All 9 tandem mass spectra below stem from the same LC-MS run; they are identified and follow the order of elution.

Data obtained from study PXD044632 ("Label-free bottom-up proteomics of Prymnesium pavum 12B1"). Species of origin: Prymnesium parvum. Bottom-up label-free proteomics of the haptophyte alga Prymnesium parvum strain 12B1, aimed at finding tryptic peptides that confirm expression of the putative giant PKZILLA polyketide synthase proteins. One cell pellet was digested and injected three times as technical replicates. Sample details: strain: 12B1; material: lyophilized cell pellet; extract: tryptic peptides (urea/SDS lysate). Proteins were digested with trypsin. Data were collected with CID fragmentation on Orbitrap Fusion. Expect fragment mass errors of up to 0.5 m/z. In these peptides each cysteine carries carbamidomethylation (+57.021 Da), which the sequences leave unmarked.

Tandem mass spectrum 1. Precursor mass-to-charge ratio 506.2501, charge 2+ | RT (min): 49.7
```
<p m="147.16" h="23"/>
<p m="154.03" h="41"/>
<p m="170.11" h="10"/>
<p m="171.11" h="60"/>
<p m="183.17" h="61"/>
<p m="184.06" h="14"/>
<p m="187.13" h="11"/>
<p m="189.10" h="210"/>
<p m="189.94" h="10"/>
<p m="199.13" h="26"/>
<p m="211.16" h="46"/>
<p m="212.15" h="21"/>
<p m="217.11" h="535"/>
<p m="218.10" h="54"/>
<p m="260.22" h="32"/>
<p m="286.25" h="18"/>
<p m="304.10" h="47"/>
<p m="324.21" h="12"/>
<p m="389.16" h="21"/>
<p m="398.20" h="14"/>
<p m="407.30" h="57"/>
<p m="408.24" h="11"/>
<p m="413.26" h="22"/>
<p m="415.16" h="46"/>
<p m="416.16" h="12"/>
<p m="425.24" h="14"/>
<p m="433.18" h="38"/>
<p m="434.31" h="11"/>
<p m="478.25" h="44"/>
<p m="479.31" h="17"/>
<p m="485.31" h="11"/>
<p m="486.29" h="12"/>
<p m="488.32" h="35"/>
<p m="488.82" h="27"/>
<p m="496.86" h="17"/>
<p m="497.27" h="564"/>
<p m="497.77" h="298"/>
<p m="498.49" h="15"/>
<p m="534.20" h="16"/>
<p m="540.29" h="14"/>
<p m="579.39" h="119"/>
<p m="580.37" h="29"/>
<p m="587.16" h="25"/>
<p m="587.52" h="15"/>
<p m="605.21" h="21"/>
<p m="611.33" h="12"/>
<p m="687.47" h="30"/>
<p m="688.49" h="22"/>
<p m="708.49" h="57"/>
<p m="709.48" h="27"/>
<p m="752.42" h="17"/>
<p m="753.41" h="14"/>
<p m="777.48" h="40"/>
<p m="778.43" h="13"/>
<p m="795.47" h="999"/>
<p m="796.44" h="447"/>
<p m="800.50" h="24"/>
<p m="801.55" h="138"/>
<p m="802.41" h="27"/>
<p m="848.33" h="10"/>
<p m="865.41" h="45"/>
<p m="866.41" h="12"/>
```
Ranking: {"SESETAFLK": "99%"}
Precursor error: -6.3 ppm | Bonds covered: 7 of 8 | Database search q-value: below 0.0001 | Taxon: Prymnesium parvum
Identified fragments: y1 at 147.16; y2 at 260.22; y3 at 407.30; y4 at 478.25; y5 at 579.39; y6 at 708.49; y7 at 795.47; b2 at 217.11; b3 at 304.10; b4 at 433.18; b6 at 605.21; b8 at 865.41; y7-H2O at 777.48; b2-H2O at 199.13; b4-H2O at 415.16; b6-H2O at 587.16; a2 at 189.10; p-H2O++ at 497.27; y3 13C at 408.24; b4-H2O 13C at 416.16; b4 13C at 434.31; y4 13C at 479.31; y5 13C at 580.37; y6 13C at 709.48; y7 13C at 796.44; b8 13C at 866.41

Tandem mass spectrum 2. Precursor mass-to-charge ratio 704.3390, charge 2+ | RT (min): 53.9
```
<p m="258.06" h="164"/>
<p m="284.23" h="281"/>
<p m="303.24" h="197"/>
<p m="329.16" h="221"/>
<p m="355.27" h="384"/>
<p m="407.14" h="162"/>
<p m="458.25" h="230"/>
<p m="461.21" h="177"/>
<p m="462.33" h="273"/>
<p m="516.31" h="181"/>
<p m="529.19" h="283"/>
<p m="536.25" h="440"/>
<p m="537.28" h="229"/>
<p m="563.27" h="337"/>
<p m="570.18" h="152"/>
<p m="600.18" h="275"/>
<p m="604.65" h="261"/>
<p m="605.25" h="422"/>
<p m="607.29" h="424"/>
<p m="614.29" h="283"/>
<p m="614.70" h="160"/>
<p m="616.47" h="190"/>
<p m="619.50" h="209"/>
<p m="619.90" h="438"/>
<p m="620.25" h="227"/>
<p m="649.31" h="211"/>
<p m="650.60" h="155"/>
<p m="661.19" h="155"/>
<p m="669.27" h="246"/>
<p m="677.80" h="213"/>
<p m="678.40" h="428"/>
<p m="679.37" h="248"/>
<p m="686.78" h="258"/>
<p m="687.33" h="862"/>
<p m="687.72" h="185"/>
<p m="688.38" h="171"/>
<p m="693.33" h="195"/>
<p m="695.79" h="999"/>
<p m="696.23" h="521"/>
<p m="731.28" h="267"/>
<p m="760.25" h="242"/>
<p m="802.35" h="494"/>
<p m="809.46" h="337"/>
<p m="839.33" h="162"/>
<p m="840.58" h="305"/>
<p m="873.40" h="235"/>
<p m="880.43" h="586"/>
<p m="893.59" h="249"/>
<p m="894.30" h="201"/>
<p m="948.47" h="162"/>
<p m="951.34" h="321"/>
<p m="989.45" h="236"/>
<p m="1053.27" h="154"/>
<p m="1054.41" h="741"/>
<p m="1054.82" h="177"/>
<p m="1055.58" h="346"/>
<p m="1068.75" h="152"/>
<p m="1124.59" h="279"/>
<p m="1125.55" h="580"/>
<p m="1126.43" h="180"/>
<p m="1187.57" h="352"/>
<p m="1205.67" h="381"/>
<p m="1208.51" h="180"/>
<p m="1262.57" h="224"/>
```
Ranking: {"GLLACDESTGTVGK": "90%"}
Precursor error: -5.5 ppm | Bonds covered: 7 of 13 | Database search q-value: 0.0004 | Taxon: Prymnesium parvum
Identified fragments: y3 at 303.24; y5 at 461.21; y7 at 649.31; y9 at 893.59; y10 at 1053.27; y11 at 1124.59; y12++ at 619.50; b3 at 284.23; b4 at 355.27; p-H2O++ at 695.79; p-NH3++ at 696.23

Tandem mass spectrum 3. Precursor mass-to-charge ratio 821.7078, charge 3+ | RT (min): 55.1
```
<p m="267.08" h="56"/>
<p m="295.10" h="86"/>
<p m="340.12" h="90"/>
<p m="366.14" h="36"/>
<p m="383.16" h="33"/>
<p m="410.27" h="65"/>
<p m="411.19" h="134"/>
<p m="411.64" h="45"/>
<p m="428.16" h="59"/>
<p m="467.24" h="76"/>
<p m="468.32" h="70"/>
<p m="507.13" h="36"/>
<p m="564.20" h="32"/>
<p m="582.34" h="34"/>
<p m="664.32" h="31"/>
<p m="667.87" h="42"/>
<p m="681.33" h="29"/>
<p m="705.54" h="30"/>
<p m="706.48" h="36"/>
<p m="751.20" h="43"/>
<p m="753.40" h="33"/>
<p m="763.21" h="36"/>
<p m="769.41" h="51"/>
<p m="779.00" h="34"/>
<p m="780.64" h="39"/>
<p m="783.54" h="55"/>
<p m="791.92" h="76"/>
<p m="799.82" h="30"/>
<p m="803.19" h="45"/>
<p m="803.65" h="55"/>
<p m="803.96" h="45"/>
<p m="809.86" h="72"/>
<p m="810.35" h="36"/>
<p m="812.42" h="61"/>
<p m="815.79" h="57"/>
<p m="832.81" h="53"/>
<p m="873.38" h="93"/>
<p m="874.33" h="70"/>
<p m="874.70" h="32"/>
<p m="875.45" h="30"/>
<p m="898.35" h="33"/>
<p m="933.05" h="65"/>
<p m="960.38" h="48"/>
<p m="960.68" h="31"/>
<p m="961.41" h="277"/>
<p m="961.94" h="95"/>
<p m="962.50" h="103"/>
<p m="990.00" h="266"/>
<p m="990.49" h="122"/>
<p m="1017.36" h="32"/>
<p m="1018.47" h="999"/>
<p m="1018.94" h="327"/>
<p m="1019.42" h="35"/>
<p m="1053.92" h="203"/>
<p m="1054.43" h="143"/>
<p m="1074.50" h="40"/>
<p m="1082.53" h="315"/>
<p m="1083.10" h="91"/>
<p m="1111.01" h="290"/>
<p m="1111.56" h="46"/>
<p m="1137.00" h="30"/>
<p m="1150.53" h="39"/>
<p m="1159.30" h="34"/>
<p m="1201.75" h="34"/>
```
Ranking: {"AGNGGAGGGSLVESETEEASSTRPDK": "90%"}
Precursor error: -5.7 ppm | Bonds covered: 9 of 25 | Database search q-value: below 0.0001 | Taxon: Prymnesium parvum
Identified fragments: y9 at 990.49; y14++ at 783.54; y17++ at 933.05; y18++ at 961.41; y19++ at 990.00; y20++ at 1018.47; y21++ at 1053.92; y22++ at 1082.53; y23++ at 1111.01; b6 at 428.16; b12 at 898.35; b5-NH3 at 340.12; b6-NH3 at 411.19; b7-H2O at 467.24

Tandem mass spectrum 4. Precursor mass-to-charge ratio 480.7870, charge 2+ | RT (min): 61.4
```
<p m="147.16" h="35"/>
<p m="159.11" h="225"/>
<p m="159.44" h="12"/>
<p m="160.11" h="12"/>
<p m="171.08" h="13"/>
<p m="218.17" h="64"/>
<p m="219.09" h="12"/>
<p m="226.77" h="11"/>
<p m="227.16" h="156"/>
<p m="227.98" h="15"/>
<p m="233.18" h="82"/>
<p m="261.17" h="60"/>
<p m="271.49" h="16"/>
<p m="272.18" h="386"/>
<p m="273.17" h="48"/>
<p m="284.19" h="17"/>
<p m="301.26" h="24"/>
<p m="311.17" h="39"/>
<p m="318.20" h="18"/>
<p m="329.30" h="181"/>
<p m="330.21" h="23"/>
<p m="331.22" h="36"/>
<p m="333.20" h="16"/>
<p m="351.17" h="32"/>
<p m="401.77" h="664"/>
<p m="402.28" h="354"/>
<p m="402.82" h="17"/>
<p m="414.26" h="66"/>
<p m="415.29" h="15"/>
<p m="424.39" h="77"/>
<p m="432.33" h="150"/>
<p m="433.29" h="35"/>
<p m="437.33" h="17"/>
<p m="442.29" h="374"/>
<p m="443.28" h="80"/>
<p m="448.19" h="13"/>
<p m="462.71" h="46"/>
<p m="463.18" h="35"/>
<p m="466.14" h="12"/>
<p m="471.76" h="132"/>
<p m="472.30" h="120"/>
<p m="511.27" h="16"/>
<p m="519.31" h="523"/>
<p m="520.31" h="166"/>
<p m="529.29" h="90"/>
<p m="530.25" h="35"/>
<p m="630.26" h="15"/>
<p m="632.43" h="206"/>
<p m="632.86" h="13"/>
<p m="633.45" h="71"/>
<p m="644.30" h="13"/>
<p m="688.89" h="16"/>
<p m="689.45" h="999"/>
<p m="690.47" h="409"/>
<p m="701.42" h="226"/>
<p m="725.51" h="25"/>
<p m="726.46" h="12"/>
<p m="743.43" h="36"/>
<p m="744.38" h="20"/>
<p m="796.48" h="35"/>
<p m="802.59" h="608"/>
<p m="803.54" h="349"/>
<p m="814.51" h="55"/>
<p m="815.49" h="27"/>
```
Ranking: {"SALGLSTIAK": "99%"}
Precursor error: -5.9 ppm | Bonds covered: 8 of 9 | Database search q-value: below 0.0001 | Taxon: Prymnesium parvum
Identified fragments: y1 at 147.16; y2 at 218.17; y3 at 331.22; y4 at 432.33; y5 at 519.31; y6 at 632.43; y7 at 689.45; y8 at 802.59; y8++ at 401.77; b2 at 159.11; b3 at 272.18; b4 at 329.30; b5 at 442.29; b6 at 529.29; b8 at 743.43; b9 at 814.51; b4-H2O at 311.17; b5-H2O at 424.39; b8-H2O at 725.51; b9-H2O at 796.48; a4 at 301.26; p-H2O++ at 471.76; y4 13C at 433.29; b5 13C at 443.28; y5 13C at 520.31; b6 13C at 530.25; y7 13C at 690.47; b8-H2O 13C at 726.46; b8 13C at 744.38; y8 13C at 803.54; b9 13C at 815.49

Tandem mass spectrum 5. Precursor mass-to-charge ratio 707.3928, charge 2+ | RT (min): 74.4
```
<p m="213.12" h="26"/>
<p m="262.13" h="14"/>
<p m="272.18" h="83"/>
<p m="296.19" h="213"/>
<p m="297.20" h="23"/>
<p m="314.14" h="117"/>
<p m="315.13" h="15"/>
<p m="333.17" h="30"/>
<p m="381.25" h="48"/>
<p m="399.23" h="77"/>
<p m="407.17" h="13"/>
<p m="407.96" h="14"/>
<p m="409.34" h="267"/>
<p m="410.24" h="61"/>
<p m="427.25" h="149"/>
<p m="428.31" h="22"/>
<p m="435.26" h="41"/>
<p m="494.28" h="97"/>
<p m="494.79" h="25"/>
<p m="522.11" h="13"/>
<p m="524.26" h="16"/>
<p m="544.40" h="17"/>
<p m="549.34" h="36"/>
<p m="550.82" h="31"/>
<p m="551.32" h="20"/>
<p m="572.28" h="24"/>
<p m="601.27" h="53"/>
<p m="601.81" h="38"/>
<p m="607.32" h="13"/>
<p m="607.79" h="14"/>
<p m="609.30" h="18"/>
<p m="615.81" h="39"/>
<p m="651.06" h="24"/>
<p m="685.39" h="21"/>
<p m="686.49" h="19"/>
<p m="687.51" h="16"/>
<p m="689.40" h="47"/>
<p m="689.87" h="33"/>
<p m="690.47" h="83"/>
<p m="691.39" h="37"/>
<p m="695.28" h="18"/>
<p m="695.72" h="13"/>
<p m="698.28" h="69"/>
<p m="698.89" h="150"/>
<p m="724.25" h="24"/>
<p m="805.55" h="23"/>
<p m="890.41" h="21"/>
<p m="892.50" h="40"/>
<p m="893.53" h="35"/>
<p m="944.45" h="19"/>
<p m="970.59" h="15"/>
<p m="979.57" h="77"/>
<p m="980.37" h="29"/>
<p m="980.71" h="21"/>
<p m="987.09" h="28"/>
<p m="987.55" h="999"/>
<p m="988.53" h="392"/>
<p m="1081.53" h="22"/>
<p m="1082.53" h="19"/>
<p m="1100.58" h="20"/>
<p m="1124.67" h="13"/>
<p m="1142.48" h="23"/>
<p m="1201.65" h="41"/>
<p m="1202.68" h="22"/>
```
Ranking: {"LVTIPANGVNYPR": "99%"}
Precursor error: -4.6 ppm | Bonds covered: 8 of 12 | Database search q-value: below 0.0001 | Taxon: Prymnesium parvum
Identified fragments: y2 at 272.18; y3 at 435.26; y4 at 549.34; y8 at 890.41; y9 at 987.55; y9++ at 494.28; y10 at 1100.58; y10++ at 550.82; y11 at 1201.65; y12++ at 651.06; b2 at 213.12; b3 at 314.14; b4 at 427.25; b10 at 979.57; b3-H2O at 296.19; b4-H2O at 409.34; b11-H2O at 1124.67; a4 at 399.23; b4 13C at 428.31; y9 13C at 988.53; y11 13C at 1202.68

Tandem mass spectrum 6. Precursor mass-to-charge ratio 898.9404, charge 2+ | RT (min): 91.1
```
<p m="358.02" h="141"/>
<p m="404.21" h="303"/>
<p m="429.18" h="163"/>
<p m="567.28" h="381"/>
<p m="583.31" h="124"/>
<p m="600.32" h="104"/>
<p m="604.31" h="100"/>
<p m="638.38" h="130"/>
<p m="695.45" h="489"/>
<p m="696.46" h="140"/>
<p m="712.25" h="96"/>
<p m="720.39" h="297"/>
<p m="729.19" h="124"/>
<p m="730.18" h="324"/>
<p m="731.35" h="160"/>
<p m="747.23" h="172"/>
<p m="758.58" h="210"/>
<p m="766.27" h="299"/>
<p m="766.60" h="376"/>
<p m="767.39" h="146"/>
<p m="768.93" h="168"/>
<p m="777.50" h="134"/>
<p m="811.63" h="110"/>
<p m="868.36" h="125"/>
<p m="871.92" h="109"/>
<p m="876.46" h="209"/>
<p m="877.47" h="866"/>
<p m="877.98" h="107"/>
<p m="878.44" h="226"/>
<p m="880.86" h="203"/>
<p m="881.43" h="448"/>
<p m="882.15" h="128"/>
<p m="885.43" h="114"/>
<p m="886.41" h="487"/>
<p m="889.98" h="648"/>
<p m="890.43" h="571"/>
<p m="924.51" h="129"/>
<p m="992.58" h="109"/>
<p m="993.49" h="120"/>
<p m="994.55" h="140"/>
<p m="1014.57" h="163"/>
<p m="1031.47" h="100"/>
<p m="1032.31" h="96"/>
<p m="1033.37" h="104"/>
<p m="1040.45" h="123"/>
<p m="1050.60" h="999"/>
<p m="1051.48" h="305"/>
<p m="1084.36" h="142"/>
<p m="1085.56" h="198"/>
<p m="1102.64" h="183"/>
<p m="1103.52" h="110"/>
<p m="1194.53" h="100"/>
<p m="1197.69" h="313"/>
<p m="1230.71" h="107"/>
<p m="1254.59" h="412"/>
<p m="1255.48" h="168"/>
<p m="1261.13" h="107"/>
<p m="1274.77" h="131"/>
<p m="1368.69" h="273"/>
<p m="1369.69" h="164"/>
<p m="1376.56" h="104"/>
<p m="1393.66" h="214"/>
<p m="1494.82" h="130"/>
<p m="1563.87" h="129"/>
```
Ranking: {"DLEANGFGVQAGAYGLSK": "99%"}
Precursor error: -4.4 ppm | Bonds covered: 12 of 17 | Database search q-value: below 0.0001 | Taxon: Prymnesium parvum
Identified fragments: y4 at 404.21; y5 at 567.28; y6 at 638.38; y7 at 695.45; y8 at 766.60; y10 at 993.49; y11 at 1050.60; y12 at 1197.69; y13 at 1254.59; y14 at 1368.69; y15++ at 720.39; b3 at 358.02; b4 at 429.18; b6 at 600.32; b7 at 747.23; b10 at 1031.47; b11 at 1102.64; b13 at 1230.71; b14 at 1393.66; b16 at 1563.87; y9-H2O at 876.46; b6-NH3 at 583.31; b7-H2O at 729.19; b7-NH3 at 730.18; b9-H2O at 885.43; b9-NH3 at 886.41; b10-NH3 at 1014.57; b11-H2O at 1084.36; b11-NH3 at 1085.56; b14-NH3 at 1376.56; p-H2O++ at 889.98; y7 13C at 696.46; b7-NH3 13C at 731.35; y11 13C at 1051.48; b11 13C at 1103.52; y13 13C at 1255.48; y14 13C at 1369.69

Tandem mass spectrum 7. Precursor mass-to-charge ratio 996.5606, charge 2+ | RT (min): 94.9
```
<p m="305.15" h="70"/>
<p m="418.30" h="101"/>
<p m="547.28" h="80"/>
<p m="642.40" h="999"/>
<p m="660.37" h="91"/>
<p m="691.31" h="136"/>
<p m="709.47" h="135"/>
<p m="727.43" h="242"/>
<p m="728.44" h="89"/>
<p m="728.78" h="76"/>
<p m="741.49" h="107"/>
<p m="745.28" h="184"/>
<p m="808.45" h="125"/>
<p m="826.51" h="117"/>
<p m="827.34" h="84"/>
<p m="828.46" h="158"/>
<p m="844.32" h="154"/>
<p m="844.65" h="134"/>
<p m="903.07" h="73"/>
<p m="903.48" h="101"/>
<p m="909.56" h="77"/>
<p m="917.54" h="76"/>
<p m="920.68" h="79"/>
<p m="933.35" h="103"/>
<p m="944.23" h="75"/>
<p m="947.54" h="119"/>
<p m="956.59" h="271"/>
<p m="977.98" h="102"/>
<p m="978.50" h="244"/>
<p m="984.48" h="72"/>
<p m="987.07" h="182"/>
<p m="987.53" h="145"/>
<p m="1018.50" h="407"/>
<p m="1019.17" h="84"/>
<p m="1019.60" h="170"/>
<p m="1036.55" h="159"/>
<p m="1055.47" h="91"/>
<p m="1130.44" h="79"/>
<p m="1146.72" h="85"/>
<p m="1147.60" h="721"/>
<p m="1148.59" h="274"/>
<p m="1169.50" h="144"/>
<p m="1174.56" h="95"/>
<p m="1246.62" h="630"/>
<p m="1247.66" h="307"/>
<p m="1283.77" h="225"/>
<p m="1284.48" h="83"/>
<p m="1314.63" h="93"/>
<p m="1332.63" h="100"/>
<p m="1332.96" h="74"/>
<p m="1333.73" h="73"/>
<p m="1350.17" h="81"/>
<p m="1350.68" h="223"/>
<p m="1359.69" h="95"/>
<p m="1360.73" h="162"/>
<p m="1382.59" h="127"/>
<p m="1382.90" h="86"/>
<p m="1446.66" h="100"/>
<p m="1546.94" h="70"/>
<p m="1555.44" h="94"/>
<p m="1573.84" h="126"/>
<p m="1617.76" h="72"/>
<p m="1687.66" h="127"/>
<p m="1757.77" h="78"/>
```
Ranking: {"GTPQIIVNNVGASVPVASLR": "99%"}
Precursor error: -4.9 ppm | Bonds covered: 11 of 19 | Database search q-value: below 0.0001 | Taxon: Prymnesium parvum
Identified fragments: y6 at 642.40; y7 at 741.49; y8 at 828.46; y10 at 956.59; y11 at 1055.47; y12 at 1169.50; y13 at 1283.77; y14 at 1382.59; y18++ at 917.54; b7 at 709.47; b10 at 1036.55; b14 at 1350.68; b16 at 1546.94; b17 at 1617.76; b7-H2O at 691.31; b9-NH3 at 920.68; b10-H2O at 1018.50; b12-H2O at 1146.72; b12-NH3 at 1147.60; b14-H2O at 1332.63; a9 at 909.56; p-H2O++ at 987.53; b12-NH3 13C at 1148.59

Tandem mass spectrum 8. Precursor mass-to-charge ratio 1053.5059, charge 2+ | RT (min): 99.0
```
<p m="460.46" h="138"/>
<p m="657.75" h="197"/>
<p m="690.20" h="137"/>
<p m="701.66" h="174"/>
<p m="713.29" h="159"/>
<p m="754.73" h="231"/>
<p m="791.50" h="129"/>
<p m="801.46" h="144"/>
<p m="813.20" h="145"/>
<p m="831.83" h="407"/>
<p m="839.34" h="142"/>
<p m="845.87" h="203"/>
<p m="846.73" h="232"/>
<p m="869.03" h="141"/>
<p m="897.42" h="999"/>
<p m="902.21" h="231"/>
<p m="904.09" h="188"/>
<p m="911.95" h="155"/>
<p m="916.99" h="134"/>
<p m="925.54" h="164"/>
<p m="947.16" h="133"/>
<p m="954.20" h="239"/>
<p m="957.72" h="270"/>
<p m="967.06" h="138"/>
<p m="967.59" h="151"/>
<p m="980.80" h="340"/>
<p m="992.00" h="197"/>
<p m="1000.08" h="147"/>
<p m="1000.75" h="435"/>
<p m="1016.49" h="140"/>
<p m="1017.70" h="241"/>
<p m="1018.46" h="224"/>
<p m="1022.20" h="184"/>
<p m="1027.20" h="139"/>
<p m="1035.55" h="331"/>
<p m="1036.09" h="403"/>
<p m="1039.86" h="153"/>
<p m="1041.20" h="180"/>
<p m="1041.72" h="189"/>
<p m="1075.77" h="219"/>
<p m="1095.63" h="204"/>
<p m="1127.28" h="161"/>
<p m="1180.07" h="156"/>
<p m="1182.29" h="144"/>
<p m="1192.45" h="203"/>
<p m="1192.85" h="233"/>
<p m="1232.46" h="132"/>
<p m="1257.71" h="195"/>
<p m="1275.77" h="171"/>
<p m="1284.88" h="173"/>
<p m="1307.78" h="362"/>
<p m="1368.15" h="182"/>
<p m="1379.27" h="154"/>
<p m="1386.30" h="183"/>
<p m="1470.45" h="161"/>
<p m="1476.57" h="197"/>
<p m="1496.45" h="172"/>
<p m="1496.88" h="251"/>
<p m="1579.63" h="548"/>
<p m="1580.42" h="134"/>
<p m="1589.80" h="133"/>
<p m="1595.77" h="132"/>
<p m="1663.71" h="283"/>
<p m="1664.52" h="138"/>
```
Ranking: {"LAQDVGSCGEMLSQLGLAEK": "90%"}
Precursor error: -7.6 ppm | Bonds covered: 7 of 19 | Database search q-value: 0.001 | Taxon: Prymnesium parvum
Identified fragments: y4 at 460.46; y8 at 845.87; y12 at 1275.77; y15 at 1579.63; y17++ at 897.42; b8 at 831.83; b10 at 1017.70; b15 at 1589.80

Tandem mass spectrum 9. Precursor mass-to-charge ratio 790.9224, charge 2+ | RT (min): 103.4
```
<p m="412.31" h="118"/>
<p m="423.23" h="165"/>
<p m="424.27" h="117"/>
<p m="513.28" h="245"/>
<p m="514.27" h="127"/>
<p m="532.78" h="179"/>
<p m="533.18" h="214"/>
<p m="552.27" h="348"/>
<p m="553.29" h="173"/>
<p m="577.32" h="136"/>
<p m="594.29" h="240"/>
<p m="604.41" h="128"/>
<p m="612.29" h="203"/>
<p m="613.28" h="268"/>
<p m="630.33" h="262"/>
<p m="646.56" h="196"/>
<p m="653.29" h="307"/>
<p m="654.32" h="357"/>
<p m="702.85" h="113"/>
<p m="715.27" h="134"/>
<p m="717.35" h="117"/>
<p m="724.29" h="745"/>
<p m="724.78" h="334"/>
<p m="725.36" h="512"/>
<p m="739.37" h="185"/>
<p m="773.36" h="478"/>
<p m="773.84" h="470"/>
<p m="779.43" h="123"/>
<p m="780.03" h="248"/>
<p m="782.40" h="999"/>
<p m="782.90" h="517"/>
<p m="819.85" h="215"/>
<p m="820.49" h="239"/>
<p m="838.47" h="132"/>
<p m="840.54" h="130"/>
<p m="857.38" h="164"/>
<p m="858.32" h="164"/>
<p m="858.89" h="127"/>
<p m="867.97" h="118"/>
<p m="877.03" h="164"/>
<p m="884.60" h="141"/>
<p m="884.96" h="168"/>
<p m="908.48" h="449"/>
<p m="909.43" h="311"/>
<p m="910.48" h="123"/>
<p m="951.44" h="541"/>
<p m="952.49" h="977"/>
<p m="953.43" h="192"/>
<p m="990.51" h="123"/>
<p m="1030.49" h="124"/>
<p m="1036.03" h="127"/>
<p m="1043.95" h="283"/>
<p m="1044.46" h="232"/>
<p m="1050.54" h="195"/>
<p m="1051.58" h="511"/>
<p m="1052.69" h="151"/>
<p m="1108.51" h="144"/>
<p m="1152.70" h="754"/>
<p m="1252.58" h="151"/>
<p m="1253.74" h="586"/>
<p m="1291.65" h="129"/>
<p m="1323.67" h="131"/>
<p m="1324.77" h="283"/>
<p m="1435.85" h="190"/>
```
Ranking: {"SGIATTVNLATEYLK": "99%"}
Precursor error: -9.8 ppm | Bonds covered: 8 of 14 | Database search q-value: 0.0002 | Taxon: Prymnesium parvum
Identified fragments: y3 at 423.23; y4 at 552.27; y5 at 653.29; y6 at 724.29; y8 at 951.44; y9 at 1050.54; y11 at 1252.58; y12 at 1323.67; b7 at 630.33; b9 at 857.38; b6-H2O at 513.28; b7-H2O at 612.29; p-NH3++ at 782.90